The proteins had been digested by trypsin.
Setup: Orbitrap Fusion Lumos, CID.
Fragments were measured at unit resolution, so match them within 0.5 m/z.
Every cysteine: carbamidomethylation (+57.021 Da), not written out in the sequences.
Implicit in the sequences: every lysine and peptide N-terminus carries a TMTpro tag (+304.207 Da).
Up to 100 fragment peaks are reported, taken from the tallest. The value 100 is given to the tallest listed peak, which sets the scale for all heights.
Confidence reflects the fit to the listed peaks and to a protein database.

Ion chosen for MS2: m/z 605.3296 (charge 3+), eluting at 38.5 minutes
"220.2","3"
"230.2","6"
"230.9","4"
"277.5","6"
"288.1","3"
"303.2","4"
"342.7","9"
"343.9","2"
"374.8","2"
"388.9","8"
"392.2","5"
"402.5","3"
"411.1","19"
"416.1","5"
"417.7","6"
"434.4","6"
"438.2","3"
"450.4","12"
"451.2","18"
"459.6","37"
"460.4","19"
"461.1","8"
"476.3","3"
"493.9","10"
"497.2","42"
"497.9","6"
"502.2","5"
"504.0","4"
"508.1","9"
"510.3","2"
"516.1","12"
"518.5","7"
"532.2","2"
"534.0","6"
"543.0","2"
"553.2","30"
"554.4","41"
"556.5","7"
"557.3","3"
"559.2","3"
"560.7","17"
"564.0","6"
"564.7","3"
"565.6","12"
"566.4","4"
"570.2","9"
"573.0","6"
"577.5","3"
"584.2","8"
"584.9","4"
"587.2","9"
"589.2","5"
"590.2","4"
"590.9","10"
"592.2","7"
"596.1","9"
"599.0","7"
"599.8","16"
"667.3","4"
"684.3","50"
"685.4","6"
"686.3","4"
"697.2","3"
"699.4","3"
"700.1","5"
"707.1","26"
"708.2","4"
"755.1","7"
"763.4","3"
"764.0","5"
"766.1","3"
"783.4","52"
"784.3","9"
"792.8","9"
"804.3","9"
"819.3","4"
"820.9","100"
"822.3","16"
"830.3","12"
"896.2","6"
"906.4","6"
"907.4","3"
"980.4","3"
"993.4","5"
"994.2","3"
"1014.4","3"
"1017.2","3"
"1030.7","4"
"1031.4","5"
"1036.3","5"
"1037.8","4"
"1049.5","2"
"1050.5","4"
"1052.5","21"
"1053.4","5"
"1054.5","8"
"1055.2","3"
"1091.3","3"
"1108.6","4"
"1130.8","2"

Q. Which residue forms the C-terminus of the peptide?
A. Arginine, symbol R.

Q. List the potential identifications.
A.
  GVMDNPLVMHQLR - 99%

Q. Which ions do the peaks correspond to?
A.
820.9,b12^2
783.4,y6
684.3,y5
497.2,y8^2
554.4,y9^2
459.6,b6^2
553.2,y4
707.1,b4
411.1,b5^2
565.6,b8^2
516.1,b7^2
804.3,b5-NH3
784.3,y6+i
342.7,y5^2
461.1,b2
592.2,b3
685.4,y5+i
416.1,y3
392.2,y6^2
1031.4,b7
667.3,y5-NH3
708.2,b4+i
288.1,y2

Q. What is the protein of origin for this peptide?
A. Myosin-6 (MYH6, P13533), residues 684 to 696 (other genes whose proteins hold it: 1).

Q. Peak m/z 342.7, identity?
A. mz=342.7; ion=y5^2; description=the last 5 residues (MHQLR), charge 2+

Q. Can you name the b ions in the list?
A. b2, b3, b4, b5, b6, b7, b8 and b12.